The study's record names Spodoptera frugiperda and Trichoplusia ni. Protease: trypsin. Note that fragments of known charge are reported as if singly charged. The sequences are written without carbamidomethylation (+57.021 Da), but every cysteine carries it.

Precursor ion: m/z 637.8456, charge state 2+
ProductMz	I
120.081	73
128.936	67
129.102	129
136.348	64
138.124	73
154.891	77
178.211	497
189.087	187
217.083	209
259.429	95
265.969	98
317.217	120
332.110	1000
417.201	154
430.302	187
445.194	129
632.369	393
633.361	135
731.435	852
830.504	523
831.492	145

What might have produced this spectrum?
SEDLVVSN[Deamidated]IAVK
Reliability: secure, 98%
Could also be: none close

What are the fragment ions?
[(129.10, "y_1-H2O+"), (189.09, "a_2+"), (217.08, "b_2+"), (317.22, "y_3+"), (332.11, "b_3+"), (417.20, "a_4+"), (430.30, "y_4+"), (445.19, "b_4+"), (632.37, "y_6+"), (731.44, "y_7+"), (830.50, "y_8+")]

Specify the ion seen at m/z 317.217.
The peak at m/z 317.217 is the ion y_3+, which here means the last 3 residues (AVK), charge 1+.

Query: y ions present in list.
y3, y4, y6, y7 and y8.